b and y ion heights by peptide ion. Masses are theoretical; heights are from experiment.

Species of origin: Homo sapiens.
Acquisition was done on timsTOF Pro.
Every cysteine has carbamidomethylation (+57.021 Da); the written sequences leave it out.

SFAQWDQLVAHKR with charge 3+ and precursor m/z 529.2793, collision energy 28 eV
| 235.108 | 48.9 | (b2+)
| 303.214 | 38.8 | (y2+)
| 306.145 | 18.0 | (b3+)
| 434.203 | 14.4 | (b4+)
| 440.273 | 92.8 | (y3+)
| 483.778 | 48.2 | (y8++)
| 511.310 | 67.6 | (y4+)
| 576.817 | 89.2 | (y9++)
| 610.378 | 83.4 | (y5+)
| 640.847 | 62.6 | (y10++)
| 642.312 | 38.1 | (b11++)
| 676.365 | 100.0 | (y11++)
| 723.462 | 39.6 | (y6+)
| 851.521 | 33.1 | (y7+)
| 966.548 | 42.5 | (y8+)
| 1152.627 | 19.4 | (y9+)
| 1351.723 | 7.2 | (y11+)

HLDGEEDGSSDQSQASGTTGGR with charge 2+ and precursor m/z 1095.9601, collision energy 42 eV
| 251.150 | 76.4 | (b2+)
| 289.162 | 35.4 | (y3+)
| 366.177 | 100.0 | (b3+)
| 423.199 | 20.9 | (b4+)
| 491.257 | 42.7 | (y5+)
| 548.279 | 31.8 | (y6+)
| 552.241 | 23.6 | (b5+)
| 635.311 | 41.8 | (y7+)
| 681.284 | 36.4 | (b6+)
| 706.348 | 36.4 | (y8+)
| 796.311 | 55.5 | (b7+)
| 834.406 | 9.1 | (y9+)
| 921.438 | 20.0 | (y10+)
| 940.364 | 19.1 | (b9+)
| 1049.497 | 21.8 | (y11+)
| 1142.423 | 20.0 | (b11+)
| 1395.609 | 30.0 | (y15+)
| 1639.679 | 29.1 | (y17+)

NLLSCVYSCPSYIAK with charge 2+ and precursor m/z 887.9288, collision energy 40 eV
| 228.134 | 45.7 | (b2+)
| 331.234 | 56.6 | (y3+)
| 341.218 | 90.7 | (b3+)
| 428.250 | 86.8 | (b4+)
| 494.297 | 75.2 | (y4+)
| 581.329 | 30.2 | (y5+)
| 588.281 | 37.2 | (b5+)
| 678.382 | 80.6 | (y6+)
| 687.349 | 48.1 | (b6+)
| 838.413 | 17.8 | (y7+)
| 850.413 | 27.1 | (b7+)
| 925.445 | 66.7 | (y8+)
| 937.445 | 47.3 | (b8+)
| 1088.508 | 100.0 | (y9+)
| 1097.475 | 41.9 | (b9+)
| 1187.577 | 34.1 | (y10+)
| 1347.607 | 35.7 | (y11+)
| 1434.639 | 34.9 | (y12+)

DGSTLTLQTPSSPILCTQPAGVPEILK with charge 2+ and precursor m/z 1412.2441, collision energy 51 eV
| 260.197 | 82.9 | (y2+)
| 474.219 | 42.8 | (b5+)
| 599.376 | 79.1 | (y5+)
| 688.351 | 65.7 | (b7+)
| 698.445 | 46.7 | (y6+)
| 917.457 | 100.0 | (b9+)
| 923.556 | 12.4 | (y9+)
| 1101.542 | 35.2 | (b11+)
| 1188.574 | 35.2 | (b12+)

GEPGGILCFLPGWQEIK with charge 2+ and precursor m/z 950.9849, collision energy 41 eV
| 341.146 | 33.5 | (b4+)
| 389.239 | 32.0 | (y3+)
| 398.167 | 34.5 | (b5+)
| 511.251 | 100.0 | (b6+)
| 517.298 | 24.5 | (y4+)
| 624.335 | 48.5 | (b7+)
| 703.377 | 18.5 | (y5+)
| 760.399 | 14.0 | (y6+)
| 784.366 | 35.0 | (b8+)
| 857.452 | 98.0 | (y7+)
| 931.434 | 25.0 | (b9+)
| 970.536 | 47.0 | (y8+)
| 1044.518 | 53.5 | (b10+)
| 1117.604 | 24.5 | (y9+)
| 1198.593 | 12.5 | (b12+)
| 1277.635 | 44.5 | (y10+)
| 1390.719 | 25.0 | (y11+)
| 1503.803 | 5.5 | (y12+)
| 1512.730 | 12.0 | (b14+)

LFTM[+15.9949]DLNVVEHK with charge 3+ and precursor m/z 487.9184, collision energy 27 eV
| 261.160 | 64.9 | (b2+)
| 284.172 | 45.8 | (y2+)
| 413.214 | 100.0 | (y3+)
| 509.243 | 57.3 | (b4+)
| 512.283 | 90.8 | (y4+)
| 550.774 | 58.0 | (y9++)
| 601.298 | 38.2 | (y10++)
| 611.351 | 8.4 | (y5+)
| 624.270 | 87.8 | (b5+)
| 725.394 | 51.9 | (y6+)
| 737.354 | 17.6 | (b6+)
| 838.478 | 16.8 | (y7+)
| 851.397 | 33.6 | (b7+)
| 953.505 | 30.5 | (y8+)
| 1100.541 | 22.1 | (y9+)

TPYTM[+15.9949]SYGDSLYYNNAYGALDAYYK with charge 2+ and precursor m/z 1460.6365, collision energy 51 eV
| 473.239 | 35.1 | (y3+)
| 544.277 | 52.0 | (y4+)
| 610.254 | 100.0 | (b5+)
| 659.304 | 74.0 | (y5+)
| 772.388 | 37.7 | (y6+)
| 860.349 | 15.6 | (b7+)
| 900.446 | 27.3 | (y8+)
| 1032.398 | 85.7 | (b9+)
| 1063.510 | 44.2 | (y9+)
| 1119.430 | 31.2 | (b10+)
| 1134.547 | 39.0 | (y10+)
| 1232.514 | 96.1 | (b11+)
| 1525.696 | 57.1 | (y13+)

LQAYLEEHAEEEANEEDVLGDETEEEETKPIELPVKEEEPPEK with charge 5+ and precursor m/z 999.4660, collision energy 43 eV
| 242.150 | 74.9 | (b2+)
| 313.187 | 30.2 | (b3+)
| 373.208 | 13.1 | (y3+)
| 470.261 | 100.0 | (y4+)
| 476.250 | 31.2 | (b4+)
| 528.261 | 26.6 | (b9++)
| 589.334 | 14.1 | (b5+)
| 591.306 | 31.7 | (y10++)
| 592.783 | 41.7 | (b10++)
| 599.304 | 28.6 | (y5+)
| 647.848 | 21.6 | (y11++)
| 657.304 | 39.7 | (b11++)
| 712.369 | 33.7 | (y12++)
| 718.377 | 13.6 | (b6+)
| 721.825 | 66.3 | (b12++)
| 728.346 | 5.5 | (y6+)
| 757.344 | 35.2 | (b13++)
| 814.365 | 35.2 | (b14++)
| 817.438 | 36.2 | (y14++)
| 857.389 | 36.2 | (y7+)
| 878.887 | 22.6 | (b15++)
| 881.485 | 52.2 | (y15++)
| 932.009 | 34.7 | (y16++)
| 943.408 | 18.1 | (b16++)
| 984.479 | 5.0 | (b8+)
| 985.484 | 27.1 | (y8+)
| 996.530 | 28.6 | (y17++)
| 1000.921 | 35.7 | (b17++)
| 1050.456 | 33.2 | (b18++)
| 1061.052 | 30.7 | (y18++)
| 1084.552 | 22.1 | (y9+)
| 1125.573 | 18.1 | (y19++)
| 1181.605 | 21.6 | (y10+)
| 1184.558 | 23.1 | (b10+)
| 1190.094 | 29.6 | (y20++)
| 1193.022 | 27.1 | (b21++)
| 1240.618 | 16.1 | (y21++)
| 1305.139 | 35.7 | (y22++)
| 1308.067 | 33.2 | (b23++)
| 1313.601 | 20.1 | (b11+)
| 1362.653 | 24.1 | (y23++)
| 1391.164 | 25.1 | (y24++)
| 1447.706 | 22.6 | (y25++)
| 1497.240 | 24.6 | (y26++)
| 1513.681 | 6.0 | (b13+)
| 1554.753 | 16.1 | (y27++)
| 1619.275 | 5.0 | (y28++)

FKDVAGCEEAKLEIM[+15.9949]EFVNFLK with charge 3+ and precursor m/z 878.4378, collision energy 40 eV
| 260.197 | 20.7 | (y2+)
| 276.171 | 50.4 | (b2+)
| 391.198 | 50.4 | (b3+)
| 407.265 | 48.7 | (y3+)
| 490.266 | 50.4 | (b4+)
| 521.308 | 32.4 | (y4+)
| 522.265 | 9.0 | (y8++)
| 561.303 | 47.8 | (b5+)
| 578.807 | 65.8 | (y9++)
| 618.325 | 9.9 | (b6+)
| 620.377 | 11.7 | (y5+)
| 674.832 | 100.0 | (b12++)
| 699.870 | 32.4 | (y11++)
| 739.353 | 41.4 | (b13++)
| 767.445 | 39.6 | (y6+)
| 778.355 | 27.0 | (b7+)
| 795.895 | 38.7 | (b14++)
| 799.437 | 45.9 | (y13++)
| 863.958 | 26.1 | (y14++)
| 869.413 | 60.4 | (b15++)
| 896.488 | 9.9 | (y7+)
| 928.479 | 28.8 | (y15++)
| 933.934 | 52.2 | (b16++)
| 1008.494 | 18.0 | (y16++)
| 1036.440 | 24.3 | (b9+)
| 1037.005 | 39.6 | (y17++)
| 1043.523 | 42.3 | (y8+)
| 1072.524 | 54.1 | (y18++)
| 1122.058 | 29.7 | (y19++)
| 1156.607 | 10.8 | (y9+)
| 1179.571 | 57.7 | (y20++)
| 1187.558 | 44.1 | (b20++)
| 1235.573 | 9.9 | (b11+)

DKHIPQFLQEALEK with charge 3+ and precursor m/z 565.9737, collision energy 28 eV
| 276.155 | 34.7 | (y2+)
| 359.193 | 23.8 | (y6++)
| 360.195 | 31.9 | (b6++)
| 381.188 | 32.2 | (b3+)
| 389.239 | 40.0 | (y3+)
| 433.730 | 49.7 | (b7++)
| 460.277 | 28.1 | (y4+)
| 490.272 | 24.1 | (b8++)
| 494.272 | 100.0 | (b4+)
| 553.298 | 20.6 | (y9++)
| 554.301 | 15.6 | (b9++)
| 589.319 | 56.2 | (y5+)
| 591.325 | 16.2 | (b5+)
| 601.824 | 43.1 | (y10++)
| 618.822 | 27.2 | (b10++)
| 654.341 | 24.1 | (b11++)
| 710.883 | 30.9 | (b12++)
| 717.378 | 53.1 | (y6+)
| 719.383 | 43.4 | (b6+)
| 726.896 | 15.9 | (y12++)
| 775.404 | 7.8 | (b13++)
| 830.462 | 34.1 | (y7+)
| 866.452 | 32.5 | (b7+)
| 977.530 | 14.7 | (y8+)
| 979.536 | 16.6 | (b8+)
| 1105.589 | 9.7 | (y9+)
| 1202.642 | 11.9 | (y10+)
| 1307.674 | 10.9 | (b11+)

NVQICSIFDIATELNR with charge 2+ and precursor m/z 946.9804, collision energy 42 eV
| 214.119 | 17.5 | (b2+)
| 289.162 | 46.5 | (y2+)
| 342.177 | 100.0 | (b3+)
| 402.246 | 30.5 | (y3+)
| 455.261 | 46.1 | (b4+)
| 531.289 | 12.9 | (y4+)
| 615.292 | 29.2 | (b5+)
| 632.336 | 70.2 | (y5+)
| 702.324 | 16.9 | (b6+)
| 703.373 | 60.6 | (y6+)
| 815.408 | 21.2 | (b7+)
| 816.457 | 52.0 | (y7+)
| 931.484 | 29.2 | (y8+)
| 962.476 | 10.5 | (b8+)
| 1077.503 | 7.7 | (b9+)
| 1078.553 | 50.8 | (y9+)
| 1190.587 | 10.2 | (b10+)
| 1191.637 | 10.8 | (y10+)
| 1278.669 | 15.1 | (y11+)
| 1438.699 | 6.5 | (y12+)
| 1491.715 | 22.2 | (b13+)
| 1551.784 | 16.3 | (y13+)

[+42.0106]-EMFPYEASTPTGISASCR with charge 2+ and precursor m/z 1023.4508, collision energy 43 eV
| 422.182 | 50.0 | (y3+)
| 580.251 | 100.0 | (y5+)
| 693.335 | 50.0 | (y6+)
| 750.356 | 63.6 | (y7+)
| 851.404 | 36.4 | (y8+)
| 948.457 | 54.5 | (y9+)
| 1049.504 | 63.6 | (y10+)
| 1136.536 | 56.8 | (y11+)
| 1207.574 | 52.3 | (y12+)
| 1336.616 | 45.5 | (y13+)
| 1596.732 | 65.9 | (y15+)

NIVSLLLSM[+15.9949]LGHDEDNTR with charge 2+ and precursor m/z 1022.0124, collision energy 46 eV
| 390.210 | 35.5 | (y3+)
| 414.235 | 52.6 | (b4+)
| 527.319 | 100.0 | (b5+)
| 634.279 | 26.3 | (y5+)
| 640.403 | 17.1 | (b6+)
| 749.306 | 92.1 | (y6+)
| 886.365 | 46.0 | (y7+)
| 943.386 | 86.9 | (y8+)
| 1056.470 | 27.6 | (y9+)
| 1100.638 | 13.2 | (b10+)
| 1203.506 | 55.3 | (y10+)
| 1290.538 | 32.9 | (y11+)
| 1409.746 | 13.2 | (b13+)
| 1516.706 | 27.6 | (y13+)